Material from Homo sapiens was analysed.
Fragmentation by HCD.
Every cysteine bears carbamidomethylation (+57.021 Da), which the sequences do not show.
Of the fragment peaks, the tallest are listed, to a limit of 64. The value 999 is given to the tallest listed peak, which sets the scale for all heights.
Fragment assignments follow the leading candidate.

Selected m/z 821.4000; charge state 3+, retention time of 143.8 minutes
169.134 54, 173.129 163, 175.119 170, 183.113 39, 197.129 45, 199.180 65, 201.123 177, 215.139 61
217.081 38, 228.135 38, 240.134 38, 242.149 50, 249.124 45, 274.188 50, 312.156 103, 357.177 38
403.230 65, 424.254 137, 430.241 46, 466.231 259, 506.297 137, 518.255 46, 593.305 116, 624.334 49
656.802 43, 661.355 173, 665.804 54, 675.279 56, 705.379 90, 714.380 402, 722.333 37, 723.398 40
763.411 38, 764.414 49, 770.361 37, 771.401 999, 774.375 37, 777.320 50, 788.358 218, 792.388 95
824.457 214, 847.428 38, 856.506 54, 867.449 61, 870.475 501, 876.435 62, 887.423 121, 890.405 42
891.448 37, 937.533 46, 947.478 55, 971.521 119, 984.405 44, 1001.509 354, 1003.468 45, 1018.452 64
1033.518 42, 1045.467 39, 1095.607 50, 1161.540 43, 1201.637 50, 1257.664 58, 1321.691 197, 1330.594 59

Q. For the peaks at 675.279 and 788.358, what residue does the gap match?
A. The two peaks differ by 113.079; this matches leucine or isoleucine (L/I), residue mass 113.084.

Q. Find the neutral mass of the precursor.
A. Take the m/z, subtract 1.00728, multiply what remains by 3, and you get 2461.178 Da.

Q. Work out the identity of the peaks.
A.
175.119	y1+
274.188	y2+
403.230	y3+
518.255	y4+
714.380	y6+
771.401	y7+
870.475	y8+
1001.509	y9+
1201.637	y11+
675.279	b6+
788.358	b7+
887.423	b8+
240.134	b2-H2O+
1330.594	b13-H2O+
665.804	b13-H2O++
169.134	internal-PV-CO
173.129	internal-SL-CO
183.113	internal-SL-H2O
197.129	internal-PV
201.123	internal-SL
217.081	internal-DT
312.156	internal-PVD

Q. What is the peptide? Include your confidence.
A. KEGCEAIVDTGTSLMVGPVDEVR (secure, 99%)

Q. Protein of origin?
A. Cathepsin D (CTSD, P07339), residues 287 to 309.

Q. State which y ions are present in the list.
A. y1, y2, y3, y4, y6, y7, y8, y9 and y11.

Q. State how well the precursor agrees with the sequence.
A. The deviation from the calculated m/z of 821.4016 is -1.9 ppm.